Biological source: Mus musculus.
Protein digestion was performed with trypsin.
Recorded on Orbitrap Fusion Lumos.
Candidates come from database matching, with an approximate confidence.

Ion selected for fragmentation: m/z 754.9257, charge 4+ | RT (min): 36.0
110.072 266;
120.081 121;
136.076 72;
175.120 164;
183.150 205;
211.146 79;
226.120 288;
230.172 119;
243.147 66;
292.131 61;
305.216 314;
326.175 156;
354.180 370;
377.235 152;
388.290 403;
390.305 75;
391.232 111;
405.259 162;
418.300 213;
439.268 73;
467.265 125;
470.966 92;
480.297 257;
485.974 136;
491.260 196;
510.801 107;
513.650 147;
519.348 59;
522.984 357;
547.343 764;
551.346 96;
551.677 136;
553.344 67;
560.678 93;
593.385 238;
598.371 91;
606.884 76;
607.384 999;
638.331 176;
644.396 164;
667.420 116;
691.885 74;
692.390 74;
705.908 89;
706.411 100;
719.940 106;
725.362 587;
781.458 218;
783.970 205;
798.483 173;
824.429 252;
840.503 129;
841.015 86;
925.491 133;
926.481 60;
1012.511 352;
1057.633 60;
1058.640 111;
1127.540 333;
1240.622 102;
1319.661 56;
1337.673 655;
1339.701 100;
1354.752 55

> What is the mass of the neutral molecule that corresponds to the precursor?
3015.674 Da, found by subtracting 1.00728 from the m/z and multiplying the difference by 4.

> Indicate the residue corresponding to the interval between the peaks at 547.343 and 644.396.
The spacing comes out at 97.053. That corresponds to proline (P), residue mass 97.053.

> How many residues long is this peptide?
22 residues long.

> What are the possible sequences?
[+304.2071]-LEPHK[+304.2071]PQQIPIDSTVSFGASTR [0.99]

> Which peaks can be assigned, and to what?
immonium H	110.07
immonium F	120.08
y(1)	175.12
internal IP-CO	183.15
internal IP	211.15
internal PQ	226.12
internal SFG	292.13
whole tag	305.22
internal PID	326.18
y(7)-H2O²⁺	354.18
a(1)	390.31
b(4)²⁺	391.23
b(5)³⁺	405.26
b(1)	418.30
internal PQQI	467.27
b(7)³⁺	480.30
y(5)	491.26
a(2)	519.35
b(8)³⁺	522.98
b(2)	547.34
b(9)³⁺	560.68
b(5)²⁺	607.38
y(6)	638.33
b(3)	644.40
internal PHK[+304.2071]	667.42
b(7)²⁺	719.94
y(7)	725.36
b(4)	781.46
b(8)²⁺	783.97
y(8)	824.43
y(10)	1012.51
y(11)	1127.54
y(12)	1240.62
y(13)-H2O	1319.66
y(13)	1337.67

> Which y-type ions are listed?
y1, y5, y6, y7, y8, y10, y11, y12 and y13.

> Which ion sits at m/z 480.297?
For m/z 480.297, the assignment is b(7)³⁺: the first 7 residues (LEPHKPQ), charge 3+.